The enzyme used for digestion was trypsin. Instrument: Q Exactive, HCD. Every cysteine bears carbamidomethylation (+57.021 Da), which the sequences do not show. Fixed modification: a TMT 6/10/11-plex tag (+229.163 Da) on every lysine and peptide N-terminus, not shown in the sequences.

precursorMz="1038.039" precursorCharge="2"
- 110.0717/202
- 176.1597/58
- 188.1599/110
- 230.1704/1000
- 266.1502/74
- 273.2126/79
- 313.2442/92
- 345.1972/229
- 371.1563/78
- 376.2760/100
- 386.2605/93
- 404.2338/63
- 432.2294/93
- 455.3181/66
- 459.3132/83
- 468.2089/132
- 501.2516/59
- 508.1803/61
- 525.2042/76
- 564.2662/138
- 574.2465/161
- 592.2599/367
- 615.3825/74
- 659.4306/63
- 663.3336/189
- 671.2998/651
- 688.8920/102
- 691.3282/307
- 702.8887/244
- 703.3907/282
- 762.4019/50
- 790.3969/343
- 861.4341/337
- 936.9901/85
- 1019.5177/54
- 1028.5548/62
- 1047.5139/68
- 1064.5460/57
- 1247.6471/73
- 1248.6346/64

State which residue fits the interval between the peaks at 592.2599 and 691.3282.
The observed gap, 99.0683, agrees with the residue mass of valine (V), 99.0684.

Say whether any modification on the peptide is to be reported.
No reportable modification.

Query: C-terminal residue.
Alanine (A)

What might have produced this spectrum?
DSCVVAWKPPASDGGA, near certain, 99%

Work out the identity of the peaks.
230.1704,whole tag
266.1502,internal PPA
345.1972,b1
371.1563,internal PASD
404.2338,a2
432.2294,b2
455.3181,internal KP
468.2089,internal PPASD
564.2662,a3
574.2465,y7
592.2599,b3
615.3825,internal AWK
663.3336,a4
671.2998,y8
691.3282,b4
702.8887,b8++
703.3907,b8++ isotope
762.4019,a5
790.3969,b5
861.4341,b6
1019.5177,a7
1028.5548,y9
1047.5139,b7